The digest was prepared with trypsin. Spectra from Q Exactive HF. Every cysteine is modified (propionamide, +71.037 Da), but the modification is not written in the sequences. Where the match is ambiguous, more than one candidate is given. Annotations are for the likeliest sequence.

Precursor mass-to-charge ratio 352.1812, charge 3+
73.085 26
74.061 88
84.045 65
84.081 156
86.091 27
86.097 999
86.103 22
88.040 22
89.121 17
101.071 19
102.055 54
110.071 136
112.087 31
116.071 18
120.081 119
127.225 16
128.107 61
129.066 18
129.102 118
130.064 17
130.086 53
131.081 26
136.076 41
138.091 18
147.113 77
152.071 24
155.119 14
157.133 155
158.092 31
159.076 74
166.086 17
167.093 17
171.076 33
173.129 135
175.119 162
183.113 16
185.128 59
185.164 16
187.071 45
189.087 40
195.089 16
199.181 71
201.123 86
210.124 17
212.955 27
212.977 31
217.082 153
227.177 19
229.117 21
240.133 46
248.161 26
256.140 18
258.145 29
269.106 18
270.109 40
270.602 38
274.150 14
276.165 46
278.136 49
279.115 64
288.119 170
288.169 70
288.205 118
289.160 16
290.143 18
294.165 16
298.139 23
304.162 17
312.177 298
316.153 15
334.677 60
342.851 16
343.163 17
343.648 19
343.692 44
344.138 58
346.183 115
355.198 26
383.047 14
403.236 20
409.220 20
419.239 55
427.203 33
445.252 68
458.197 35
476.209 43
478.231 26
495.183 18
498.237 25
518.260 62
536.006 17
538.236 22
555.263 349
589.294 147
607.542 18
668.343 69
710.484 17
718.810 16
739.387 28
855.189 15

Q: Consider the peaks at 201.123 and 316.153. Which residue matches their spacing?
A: Subtraction gives 115.030, which matches the residue mass of aspartate (D) (115.027).

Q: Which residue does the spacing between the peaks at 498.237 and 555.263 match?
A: Gap of 57.026 observed, consistent with residue mass 57.021 for glycine (G).

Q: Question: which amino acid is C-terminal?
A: Arginine (R).

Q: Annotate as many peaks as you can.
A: immonium T (74.061); immonium L/I (86.097); immonium D (88.040); int(GA-CO) (101.071); immonium H (110.071); immonium R-NH3 (112.087); int(GA) (129.066); int(AI-CO) (157.133); y1-NH3 (158.092); int(DA-CO) (159.076); a2 (173.129); y1 (175.119); b2-H2O (183.113); int(AI) (185.128); int(DA) (187.071); int(TD-CO) (189.087); b2 (201.123); int(TD) (217.082); int(TDA-H2O) (270.109); y5++ (278.136); int(TDA) (288.119); y2-H2O (294.165); b3-H2O (298.139); y2 (312.177); b3 (316.153); y6++ (334.677); parent-H2O+++ (346.183); y3 (427.203); y9++ (478.231); y4 (498.237); y5-NH3 (538.236); y5 (555.263); y6 (668.343); y7 (739.387)

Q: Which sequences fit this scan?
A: VTDAIGADHR
Match confidence: firm

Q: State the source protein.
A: Dihydroorotate dehydrogenase (quinone), mitochondrial (DHODH, Q5E9W3), residues 385 to 394.

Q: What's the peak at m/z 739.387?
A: The peak at m/z 739.387 is assigned to y7, which represents the last 7 residues (AIGADHR), charge 1+.

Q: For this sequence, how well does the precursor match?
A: m/z calculated: 352.1807. Resulting error: +1.4 ppm.